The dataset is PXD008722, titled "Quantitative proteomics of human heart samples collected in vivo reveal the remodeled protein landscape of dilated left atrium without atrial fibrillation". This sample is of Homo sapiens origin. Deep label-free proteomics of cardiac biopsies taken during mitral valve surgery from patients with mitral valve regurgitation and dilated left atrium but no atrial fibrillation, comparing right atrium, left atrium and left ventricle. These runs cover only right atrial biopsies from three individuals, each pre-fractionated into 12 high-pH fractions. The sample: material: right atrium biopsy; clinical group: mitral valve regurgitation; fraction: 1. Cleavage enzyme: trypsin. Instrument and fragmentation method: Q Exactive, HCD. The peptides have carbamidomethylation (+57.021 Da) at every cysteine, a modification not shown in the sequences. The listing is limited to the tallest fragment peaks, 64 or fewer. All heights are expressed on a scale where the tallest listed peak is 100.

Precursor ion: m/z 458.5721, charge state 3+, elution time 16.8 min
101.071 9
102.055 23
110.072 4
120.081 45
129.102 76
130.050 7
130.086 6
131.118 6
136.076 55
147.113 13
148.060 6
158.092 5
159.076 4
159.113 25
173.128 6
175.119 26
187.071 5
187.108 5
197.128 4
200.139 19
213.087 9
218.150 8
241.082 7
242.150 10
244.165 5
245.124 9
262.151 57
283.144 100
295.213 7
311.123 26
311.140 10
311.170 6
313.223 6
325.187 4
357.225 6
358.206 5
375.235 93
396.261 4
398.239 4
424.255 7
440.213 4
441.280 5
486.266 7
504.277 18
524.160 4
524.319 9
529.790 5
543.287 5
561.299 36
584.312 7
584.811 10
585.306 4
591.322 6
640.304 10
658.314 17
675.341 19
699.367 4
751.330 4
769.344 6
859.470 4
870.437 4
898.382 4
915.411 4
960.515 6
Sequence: AKLQT[+27.9949]ENGELSR
Estimated probability: 0.70
Also possible: none
Fragment matches:
y(1) 175.119
y(2) 262.151
y(3) 375.235
y(4) 504.277
y(5) 561.299
y(6) 675.341
b(2) 200.139
b(3) 313.223
b(4) 441.280
b(6) 699.367
b(8) 870.437
y(1)-NH3 158.092
y(2)-NH3 245.124
y(3)-H2O 357.225
y(3)-NH3 358.206
y(4)-H2O 486.266
y(5)-H2O 543.287
y(6)-NH3 658.314
y(8)-H2O 915.411
b(3)-H2O 295.213
b(4)-NH3 424.255
imm(Q) 101.071
imm(E) 102.055